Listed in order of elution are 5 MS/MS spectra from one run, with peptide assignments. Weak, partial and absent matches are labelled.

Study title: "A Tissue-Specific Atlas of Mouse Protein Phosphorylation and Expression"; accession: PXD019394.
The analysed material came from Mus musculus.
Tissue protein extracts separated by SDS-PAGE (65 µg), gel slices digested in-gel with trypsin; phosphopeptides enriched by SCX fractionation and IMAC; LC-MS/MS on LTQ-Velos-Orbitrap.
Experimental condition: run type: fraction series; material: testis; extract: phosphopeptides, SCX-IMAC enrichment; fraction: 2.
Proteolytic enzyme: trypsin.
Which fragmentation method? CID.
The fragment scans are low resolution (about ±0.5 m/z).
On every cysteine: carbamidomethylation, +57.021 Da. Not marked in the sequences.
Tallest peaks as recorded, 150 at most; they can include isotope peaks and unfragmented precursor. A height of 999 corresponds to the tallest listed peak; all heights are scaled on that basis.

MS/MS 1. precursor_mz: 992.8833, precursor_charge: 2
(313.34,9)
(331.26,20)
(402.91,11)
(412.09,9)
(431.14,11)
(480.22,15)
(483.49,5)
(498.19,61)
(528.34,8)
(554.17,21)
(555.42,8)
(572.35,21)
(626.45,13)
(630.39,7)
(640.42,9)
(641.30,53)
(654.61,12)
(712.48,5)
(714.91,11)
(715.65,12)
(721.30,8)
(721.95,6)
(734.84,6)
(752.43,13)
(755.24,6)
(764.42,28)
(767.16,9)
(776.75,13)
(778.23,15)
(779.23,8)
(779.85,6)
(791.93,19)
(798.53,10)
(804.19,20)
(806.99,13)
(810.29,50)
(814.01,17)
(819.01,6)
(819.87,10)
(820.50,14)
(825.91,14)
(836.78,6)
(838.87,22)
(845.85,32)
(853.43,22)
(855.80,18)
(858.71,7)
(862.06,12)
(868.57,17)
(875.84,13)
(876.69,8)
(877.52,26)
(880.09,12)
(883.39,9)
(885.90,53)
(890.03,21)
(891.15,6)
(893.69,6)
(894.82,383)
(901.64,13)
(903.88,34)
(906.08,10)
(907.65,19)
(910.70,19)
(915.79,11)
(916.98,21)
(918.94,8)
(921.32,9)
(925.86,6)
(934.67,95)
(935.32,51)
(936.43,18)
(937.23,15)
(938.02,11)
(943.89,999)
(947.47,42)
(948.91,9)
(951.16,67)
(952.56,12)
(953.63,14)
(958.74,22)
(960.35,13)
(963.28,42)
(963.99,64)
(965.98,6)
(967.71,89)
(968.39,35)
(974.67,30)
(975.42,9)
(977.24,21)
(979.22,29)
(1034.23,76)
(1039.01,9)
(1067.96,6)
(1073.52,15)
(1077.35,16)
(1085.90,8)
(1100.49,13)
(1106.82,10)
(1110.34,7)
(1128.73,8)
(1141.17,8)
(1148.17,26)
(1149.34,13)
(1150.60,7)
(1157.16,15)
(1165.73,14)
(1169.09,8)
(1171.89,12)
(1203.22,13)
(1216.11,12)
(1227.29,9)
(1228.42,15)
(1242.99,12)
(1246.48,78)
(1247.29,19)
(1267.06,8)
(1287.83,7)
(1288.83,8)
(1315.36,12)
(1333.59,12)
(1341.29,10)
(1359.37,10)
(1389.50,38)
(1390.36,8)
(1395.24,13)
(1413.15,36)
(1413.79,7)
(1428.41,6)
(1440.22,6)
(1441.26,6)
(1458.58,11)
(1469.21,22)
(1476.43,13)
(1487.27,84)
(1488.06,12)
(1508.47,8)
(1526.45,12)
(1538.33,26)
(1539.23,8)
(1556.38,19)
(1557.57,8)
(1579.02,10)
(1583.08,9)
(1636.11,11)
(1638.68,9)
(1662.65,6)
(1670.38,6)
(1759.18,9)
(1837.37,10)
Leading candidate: TEEVLS[+79.9663]PDGS[+79.9663]PSKS[+79.9663]PSK [80%]; TEEVLS[+79.9663]PDGS[+79.9663]PSKSPS[+79.9663]K [15%]
Protein match: Gamma-adducin (Add3, Q9QYB5)
Fragment assignments for the leading candidate: [(498.19, "y4"), (554.17, "b5-H2O"), (572.35, "b5"), (641.30, "b6-H3PO4"), (764.42, "y14-H3PO4++"), (810.29, "y7"), (853.43, "b8-H3PO4"), (943.89, "parent-H3PO4++"), (951.16, "b8"), (977.24, "y8"), (1034.23, "y9"), (1148.17, "y11-H3PO4"), (1149.34, "y11-H3PO4 iso1"), (1246.48, "y11"), (1247.29, "y11 iso1"), (1389.50, "b13-H3PO4"), (1390.36, "b13-H3PO4 iso1"), (1413.15, "y12"), (1487.27, "b13")]

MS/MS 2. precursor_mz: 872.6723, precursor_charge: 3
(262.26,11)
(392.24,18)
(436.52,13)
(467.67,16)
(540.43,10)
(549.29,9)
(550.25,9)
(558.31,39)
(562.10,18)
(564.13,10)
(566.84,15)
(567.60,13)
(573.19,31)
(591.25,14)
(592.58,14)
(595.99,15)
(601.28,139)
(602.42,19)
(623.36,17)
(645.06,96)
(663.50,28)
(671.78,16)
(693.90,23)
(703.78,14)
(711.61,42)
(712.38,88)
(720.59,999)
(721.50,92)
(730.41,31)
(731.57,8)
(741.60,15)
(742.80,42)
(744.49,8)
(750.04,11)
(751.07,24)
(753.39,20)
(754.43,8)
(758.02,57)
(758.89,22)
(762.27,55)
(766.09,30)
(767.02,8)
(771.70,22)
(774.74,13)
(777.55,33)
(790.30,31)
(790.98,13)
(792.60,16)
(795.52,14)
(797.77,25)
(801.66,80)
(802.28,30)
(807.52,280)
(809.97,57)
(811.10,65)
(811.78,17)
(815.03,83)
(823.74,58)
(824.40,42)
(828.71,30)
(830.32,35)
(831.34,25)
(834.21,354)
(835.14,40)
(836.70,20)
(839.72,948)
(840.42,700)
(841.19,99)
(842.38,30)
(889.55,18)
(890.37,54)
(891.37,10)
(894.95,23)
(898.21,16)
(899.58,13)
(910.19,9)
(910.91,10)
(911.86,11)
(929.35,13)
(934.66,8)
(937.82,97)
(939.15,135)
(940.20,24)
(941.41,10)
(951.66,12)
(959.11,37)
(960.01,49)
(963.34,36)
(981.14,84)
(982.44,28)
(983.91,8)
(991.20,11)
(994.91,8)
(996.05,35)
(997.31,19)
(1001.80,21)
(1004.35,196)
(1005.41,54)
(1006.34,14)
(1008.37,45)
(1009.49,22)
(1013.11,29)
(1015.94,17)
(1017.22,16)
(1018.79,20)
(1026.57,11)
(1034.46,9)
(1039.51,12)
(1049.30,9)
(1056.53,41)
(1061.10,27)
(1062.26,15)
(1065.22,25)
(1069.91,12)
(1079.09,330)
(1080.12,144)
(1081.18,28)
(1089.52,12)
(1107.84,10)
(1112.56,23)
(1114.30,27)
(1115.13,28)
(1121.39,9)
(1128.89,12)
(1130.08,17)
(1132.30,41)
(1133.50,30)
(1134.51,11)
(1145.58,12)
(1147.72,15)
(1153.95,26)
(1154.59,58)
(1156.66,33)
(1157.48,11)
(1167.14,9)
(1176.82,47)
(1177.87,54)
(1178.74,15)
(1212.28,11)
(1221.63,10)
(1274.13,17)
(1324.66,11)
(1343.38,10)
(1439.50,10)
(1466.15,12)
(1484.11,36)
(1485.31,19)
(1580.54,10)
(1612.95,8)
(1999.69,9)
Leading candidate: S[+79.9663]HPCT[+79.9663]PVGT[+79.9663]PPLQNCEPIESR [85%]; something else [15%]
Monoisotopic mass: 2614.9988 Da; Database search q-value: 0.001; Protein match: EF-hand calcium-binding domain-containing protein 6 (Efcab6, Q6P1E8)
Fragment assignments: [(601.28, "y5"), (602.42, "y5 iso1"), (645.06, "b5-H3PO4"), (693.90, "b12-H3PO4++"), (720.59, "y12++"), (730.41, "y6"), (731.57, "y6 iso1"), (742.80, "b12++"), (758.02, "b13-H3PO4++"), (790.30, "y14-H3PO4++"), (797.77, "b13-H2O++"), (801.66, "y13-H2O++"), (815.03, "b14-H3PO4++"), (830.32, "y14-H2O++"), (840.42, "parent-H3PO4+++"), (890.37, "y7"), (891.37, "y7 iso1"), (894.95, "b15-H3PO4++"), (937.82, "y16++"), (939.15, "b7"), (940.20, "b7 iso1"), (1004.35, "y8"), (1005.41, "y8 iso1"), (1132.30, "y9"), (1133.50, "y9 iso1"), (1156.66, "y19++"), (1177.87, "b19++")]

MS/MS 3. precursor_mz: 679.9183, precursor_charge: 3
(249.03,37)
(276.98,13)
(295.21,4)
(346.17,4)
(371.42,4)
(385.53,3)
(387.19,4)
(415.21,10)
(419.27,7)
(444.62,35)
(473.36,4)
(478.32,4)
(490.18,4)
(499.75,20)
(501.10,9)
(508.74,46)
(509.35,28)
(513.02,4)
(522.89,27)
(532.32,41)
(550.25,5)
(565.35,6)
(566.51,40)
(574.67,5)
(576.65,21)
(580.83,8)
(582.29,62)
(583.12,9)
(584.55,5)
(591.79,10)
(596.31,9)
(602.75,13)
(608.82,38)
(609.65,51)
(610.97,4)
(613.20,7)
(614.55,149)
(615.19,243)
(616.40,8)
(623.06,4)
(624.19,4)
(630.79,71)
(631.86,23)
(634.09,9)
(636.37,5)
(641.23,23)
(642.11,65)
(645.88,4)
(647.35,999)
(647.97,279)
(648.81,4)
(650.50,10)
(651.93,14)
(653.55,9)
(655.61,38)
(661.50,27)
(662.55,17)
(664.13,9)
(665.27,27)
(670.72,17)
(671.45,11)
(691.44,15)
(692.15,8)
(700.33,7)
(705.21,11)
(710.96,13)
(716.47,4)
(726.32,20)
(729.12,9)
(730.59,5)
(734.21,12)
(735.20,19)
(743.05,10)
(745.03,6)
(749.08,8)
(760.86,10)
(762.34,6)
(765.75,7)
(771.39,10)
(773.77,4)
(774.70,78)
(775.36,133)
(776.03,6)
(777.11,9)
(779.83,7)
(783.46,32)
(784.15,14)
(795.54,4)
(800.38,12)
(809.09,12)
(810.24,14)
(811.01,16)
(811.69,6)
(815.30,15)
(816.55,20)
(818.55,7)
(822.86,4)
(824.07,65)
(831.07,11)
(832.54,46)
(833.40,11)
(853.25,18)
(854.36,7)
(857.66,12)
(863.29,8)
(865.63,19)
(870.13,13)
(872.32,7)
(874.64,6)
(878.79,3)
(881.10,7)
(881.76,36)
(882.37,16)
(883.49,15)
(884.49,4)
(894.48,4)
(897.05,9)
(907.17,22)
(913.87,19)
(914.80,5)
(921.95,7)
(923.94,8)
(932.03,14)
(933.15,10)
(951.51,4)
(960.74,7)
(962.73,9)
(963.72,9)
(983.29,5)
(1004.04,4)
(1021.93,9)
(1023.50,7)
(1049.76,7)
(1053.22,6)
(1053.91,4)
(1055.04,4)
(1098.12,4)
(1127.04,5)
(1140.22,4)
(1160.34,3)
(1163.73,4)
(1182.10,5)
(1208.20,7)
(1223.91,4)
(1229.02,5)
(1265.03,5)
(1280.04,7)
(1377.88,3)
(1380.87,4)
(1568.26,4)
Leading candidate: IYS[+79.9663]S[+79.9663]S[+79.9663]EDENLKLEDR [90%]
Monoisotopic mass: 2036.7418 Da; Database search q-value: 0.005; Protein match: Bromodomain and WD repeat-containing protein 3 (Brwd3, A2AHJ4)
Fragment assignments: [(249.03, "a2"), (508.74, "y8++"), (532.32, "y4"), (566.51, "y9++"), (609.65, "y14-H3PO4+++"), (630.79, "y10++"), (647.35, "parent-H3PO4+++"), (665.27, "y11-H3PO4++"), (832.54, "y13-H3PO4++"), (881.76, "y13++"), (907.17, "b6")]

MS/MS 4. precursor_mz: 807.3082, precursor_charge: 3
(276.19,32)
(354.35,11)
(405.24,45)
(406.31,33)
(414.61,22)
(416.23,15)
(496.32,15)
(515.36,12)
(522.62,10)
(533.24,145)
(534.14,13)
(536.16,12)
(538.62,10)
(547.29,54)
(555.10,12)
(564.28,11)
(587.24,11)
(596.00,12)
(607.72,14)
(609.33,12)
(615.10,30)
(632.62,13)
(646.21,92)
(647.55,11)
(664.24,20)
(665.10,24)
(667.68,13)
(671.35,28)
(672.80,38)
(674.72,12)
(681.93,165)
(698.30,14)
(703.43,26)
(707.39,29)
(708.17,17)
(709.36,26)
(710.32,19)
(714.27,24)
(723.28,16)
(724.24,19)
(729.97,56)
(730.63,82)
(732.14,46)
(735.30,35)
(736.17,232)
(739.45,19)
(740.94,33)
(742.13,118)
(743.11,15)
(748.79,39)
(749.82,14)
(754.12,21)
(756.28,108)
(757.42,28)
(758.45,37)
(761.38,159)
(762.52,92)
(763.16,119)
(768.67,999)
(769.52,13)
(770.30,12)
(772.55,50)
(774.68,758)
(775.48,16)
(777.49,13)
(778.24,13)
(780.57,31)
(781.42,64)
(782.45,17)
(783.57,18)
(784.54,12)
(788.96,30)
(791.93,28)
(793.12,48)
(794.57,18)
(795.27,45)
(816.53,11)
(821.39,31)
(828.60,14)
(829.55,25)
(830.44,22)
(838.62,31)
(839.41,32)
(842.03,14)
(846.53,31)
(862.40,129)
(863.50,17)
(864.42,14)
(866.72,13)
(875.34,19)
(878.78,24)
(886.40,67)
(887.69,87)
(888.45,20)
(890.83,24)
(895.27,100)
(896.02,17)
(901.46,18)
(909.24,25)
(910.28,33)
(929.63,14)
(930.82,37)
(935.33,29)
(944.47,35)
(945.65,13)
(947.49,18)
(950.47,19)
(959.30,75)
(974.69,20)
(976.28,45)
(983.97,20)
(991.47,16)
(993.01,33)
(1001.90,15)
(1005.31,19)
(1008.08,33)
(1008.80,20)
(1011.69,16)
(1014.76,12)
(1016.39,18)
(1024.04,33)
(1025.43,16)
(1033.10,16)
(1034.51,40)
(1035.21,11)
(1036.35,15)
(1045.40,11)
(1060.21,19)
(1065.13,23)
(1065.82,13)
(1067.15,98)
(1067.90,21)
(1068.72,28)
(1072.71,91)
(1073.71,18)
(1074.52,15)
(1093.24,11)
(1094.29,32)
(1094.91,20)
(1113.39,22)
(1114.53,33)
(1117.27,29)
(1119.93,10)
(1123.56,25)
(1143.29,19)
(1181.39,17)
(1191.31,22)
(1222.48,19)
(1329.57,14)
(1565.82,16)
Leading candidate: SLHGEFS[+79.9663]AS[+79.9663]DSS[+79.9663]LTDIQETR [45%]; SLHGEFS[+79.9663]AS[+79.9663]DS[+79.9663]SLTDIQETR [35%]; S[+79.9663]LHGEFSAS[+79.9663]DSS[+79.9663]LTDIQETR [5%]; something else [15%]
Protein match: Signal-induced proliferation-associated 1-like protein 1 (Sipa1l1, Q8C0T5)
Fragment assignments for the leading candidate: [(276.19, "y2"), (405.24, "y3"), (533.24, "y4"), (534.14, "y4 iso1"), (547.29, "b10-H3PO4++"), (646.21, "y5"), (671.35, "b6"), (672.80, "y11++"), (707.39, "y12-H3PO4++"), (730.63, "b13-H3PO4++"), (756.28, "y12++"), (761.38, "y6"), (762.52, "y6 iso1"), (774.68, "parent-H3PO4+++"), (781.42, "b14-H3PO4++"), (791.93, "y13++"), (862.40, "y7"), (863.50, "y7 iso1"), (887.69, "b15++"), (895.27, "b16-H3PO4++"), (909.24, "b8"), (944.47, "b16++"), (959.30, "b17-H3PO4++"), (993.01, "y17-H3PO4++"), (1024.04, "b18-H3PO4++"), (1072.71, "b18++"), (1123.56, "b19++"), (1191.31, "b10")]

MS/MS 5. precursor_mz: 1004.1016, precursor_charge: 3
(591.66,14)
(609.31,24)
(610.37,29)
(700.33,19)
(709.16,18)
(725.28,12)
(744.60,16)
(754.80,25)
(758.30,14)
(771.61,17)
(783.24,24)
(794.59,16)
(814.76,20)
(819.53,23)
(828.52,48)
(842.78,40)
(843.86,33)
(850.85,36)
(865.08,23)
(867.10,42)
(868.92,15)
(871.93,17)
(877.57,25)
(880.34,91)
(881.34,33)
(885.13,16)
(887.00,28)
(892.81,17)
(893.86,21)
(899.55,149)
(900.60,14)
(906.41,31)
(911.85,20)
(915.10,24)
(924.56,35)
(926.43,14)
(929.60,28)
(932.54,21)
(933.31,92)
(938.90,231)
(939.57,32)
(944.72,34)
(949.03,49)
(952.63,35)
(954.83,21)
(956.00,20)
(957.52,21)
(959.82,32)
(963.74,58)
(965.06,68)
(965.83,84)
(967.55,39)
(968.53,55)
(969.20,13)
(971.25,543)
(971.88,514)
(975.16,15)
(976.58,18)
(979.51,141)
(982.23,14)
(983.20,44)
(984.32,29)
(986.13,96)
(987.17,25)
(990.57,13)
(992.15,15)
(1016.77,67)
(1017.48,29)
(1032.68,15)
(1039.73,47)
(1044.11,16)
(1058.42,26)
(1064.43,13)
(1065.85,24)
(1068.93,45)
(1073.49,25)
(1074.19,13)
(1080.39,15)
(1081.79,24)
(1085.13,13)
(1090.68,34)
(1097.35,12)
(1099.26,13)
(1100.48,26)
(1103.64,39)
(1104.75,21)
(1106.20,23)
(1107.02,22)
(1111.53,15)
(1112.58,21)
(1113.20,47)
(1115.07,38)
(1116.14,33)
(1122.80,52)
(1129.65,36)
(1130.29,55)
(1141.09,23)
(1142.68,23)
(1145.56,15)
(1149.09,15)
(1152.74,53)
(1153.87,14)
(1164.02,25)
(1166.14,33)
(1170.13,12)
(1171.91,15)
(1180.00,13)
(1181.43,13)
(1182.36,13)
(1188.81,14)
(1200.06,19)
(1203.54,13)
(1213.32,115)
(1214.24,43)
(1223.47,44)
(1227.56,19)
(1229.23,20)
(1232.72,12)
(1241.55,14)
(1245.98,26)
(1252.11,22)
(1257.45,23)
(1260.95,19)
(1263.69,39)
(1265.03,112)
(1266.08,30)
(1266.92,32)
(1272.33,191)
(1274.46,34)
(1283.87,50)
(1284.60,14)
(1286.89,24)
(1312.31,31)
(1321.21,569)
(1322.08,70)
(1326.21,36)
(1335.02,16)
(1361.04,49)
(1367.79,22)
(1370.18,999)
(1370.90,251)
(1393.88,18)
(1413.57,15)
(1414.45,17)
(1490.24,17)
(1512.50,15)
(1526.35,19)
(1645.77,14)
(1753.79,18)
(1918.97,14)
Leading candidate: S[+79.9663]FS[+79.9663]PKS[+79.9663]PLELGEKLS[+79.9663]PLPGGPGAGDPR [95%]
Monoisotopic mass: 3009.2729 Da; Protein match: NGFI-A-binding protein 2 (Nab2, Q61127)
Fragment assignments: [(783.24, "y9"), (828.52, "b14-H3PO4++"), (880.34, "y10"), (881.34, "y10 iso1"), (899.55, "y18++"), (911.85, "b15-H3PO4++"), (971.25, "b7"), (971.88, "parent-H3PO4+++"), (1068.93, "y21++"), (1073.49, "y12-NH3"), (1103.64, "y22-H3PO4++"), (1213.32, "b9"), (1214.24, "b9 iso1"), (1257.45, "y13"), (1263.69, "b24-H3PO4++"), (1265.03, "y24++"), (1321.21, "b25-H3PO4++"), (1370.18, "b25++")]